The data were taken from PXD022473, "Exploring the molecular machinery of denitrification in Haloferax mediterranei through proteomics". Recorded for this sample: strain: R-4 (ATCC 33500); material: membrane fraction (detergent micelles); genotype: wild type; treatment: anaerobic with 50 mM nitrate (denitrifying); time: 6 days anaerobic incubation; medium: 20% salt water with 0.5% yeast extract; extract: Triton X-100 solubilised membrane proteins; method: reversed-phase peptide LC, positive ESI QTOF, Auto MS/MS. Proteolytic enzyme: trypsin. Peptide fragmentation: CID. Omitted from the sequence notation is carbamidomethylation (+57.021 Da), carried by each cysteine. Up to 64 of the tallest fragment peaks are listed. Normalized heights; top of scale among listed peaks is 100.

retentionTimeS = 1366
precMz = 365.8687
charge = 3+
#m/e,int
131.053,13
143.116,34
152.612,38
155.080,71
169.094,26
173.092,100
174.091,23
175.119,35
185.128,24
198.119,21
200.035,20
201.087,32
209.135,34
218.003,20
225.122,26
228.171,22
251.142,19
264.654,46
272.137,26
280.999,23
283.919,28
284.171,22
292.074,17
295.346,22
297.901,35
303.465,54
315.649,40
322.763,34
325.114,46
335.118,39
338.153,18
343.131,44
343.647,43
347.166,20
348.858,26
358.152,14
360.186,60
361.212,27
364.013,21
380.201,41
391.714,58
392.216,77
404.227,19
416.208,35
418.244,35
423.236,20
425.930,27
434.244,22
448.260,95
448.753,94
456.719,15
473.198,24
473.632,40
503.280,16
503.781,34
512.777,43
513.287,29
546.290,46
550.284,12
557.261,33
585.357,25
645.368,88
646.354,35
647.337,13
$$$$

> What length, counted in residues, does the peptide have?
Residues: 10.

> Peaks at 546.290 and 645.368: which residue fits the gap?
The separation is 99.078, consistent with valine (V) at residue mass 99.068.

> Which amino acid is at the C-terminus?
That is arginine (R).

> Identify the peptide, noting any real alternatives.
AEIHVQGSVR [0.99]

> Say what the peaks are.
173.092: a2
175.119: y1
201.087: b2
360.186: p-17^3+
391.714: y7^2+
418.244: y4
448.260: y8^2+
503.781: y9-18^2+
512.777: y9^2+
546.290: y5
645.368: y6

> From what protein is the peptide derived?
HTH domain-containing protein (HFX_1636, I3R532), residues 118 to 127.

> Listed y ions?
y1, y4, y5, y6, y7, y8 and y9.

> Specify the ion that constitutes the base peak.
The m/z 173.092 peak is a2, meaning the first 2 residues (AE), charge 1+, minus CO.

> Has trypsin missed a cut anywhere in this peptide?
No.